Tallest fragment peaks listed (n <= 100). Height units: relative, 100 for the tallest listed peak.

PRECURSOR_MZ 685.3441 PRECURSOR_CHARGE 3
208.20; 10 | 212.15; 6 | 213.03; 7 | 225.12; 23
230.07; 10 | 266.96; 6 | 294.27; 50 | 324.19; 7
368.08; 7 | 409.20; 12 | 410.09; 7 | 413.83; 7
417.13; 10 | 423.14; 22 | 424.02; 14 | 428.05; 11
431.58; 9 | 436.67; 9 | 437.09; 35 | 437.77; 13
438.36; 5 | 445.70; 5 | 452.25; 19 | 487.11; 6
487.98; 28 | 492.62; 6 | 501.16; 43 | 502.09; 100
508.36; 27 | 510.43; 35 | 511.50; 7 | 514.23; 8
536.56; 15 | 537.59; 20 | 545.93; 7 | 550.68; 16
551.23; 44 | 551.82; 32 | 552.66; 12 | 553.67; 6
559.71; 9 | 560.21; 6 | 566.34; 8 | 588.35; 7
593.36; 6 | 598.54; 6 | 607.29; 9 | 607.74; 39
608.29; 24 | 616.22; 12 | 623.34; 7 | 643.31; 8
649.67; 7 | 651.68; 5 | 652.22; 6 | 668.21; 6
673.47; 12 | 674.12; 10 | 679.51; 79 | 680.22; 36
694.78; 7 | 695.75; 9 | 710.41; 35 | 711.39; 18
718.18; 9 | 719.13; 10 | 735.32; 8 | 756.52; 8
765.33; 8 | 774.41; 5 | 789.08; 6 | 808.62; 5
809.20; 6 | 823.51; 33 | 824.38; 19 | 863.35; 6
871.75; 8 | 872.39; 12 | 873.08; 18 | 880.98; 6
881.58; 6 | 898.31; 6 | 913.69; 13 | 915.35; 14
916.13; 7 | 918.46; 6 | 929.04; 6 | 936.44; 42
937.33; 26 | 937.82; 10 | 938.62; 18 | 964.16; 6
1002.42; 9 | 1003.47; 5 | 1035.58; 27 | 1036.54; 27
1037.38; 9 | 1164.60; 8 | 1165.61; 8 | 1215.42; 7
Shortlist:
1. QTGHEISHEVLISDVDFK (secure)
Modifications: none | Monoisotopic mass: 2053.0116 Da | Explained intensity: 31% | Neutral mass: 2053.010 Da
Peak identities:
b2-H2O	212.15
b2	230.07
y2	294.27
y3	409.20
y4	508.36
b9^2	510.43
b10^2	559.71
b11^2	616.22
y5	623.34
precursor-H2O^3	679.51
y6	710.41
y6 13C	711.39
y7	823.51
y7 13C	824.38
b16^2	880.98
y8	936.44
y8 13C	937.33
y9	1035.58
y10	1164.60

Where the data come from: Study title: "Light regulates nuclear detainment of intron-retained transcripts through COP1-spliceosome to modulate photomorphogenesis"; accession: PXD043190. Sample source (organism): Arabidopsis thaliana. Sample conditions: genotype: DCS6 overexpression (YFP tag); treatment: immunoprecipitation bait DCS6 (YFP tag). The protease here was trypsin. Tandem mass spectra were obtained on Orbitrap Fusion by means of HCD fragmentation. The fragment scans are low resolution (about ±0.5 m/z).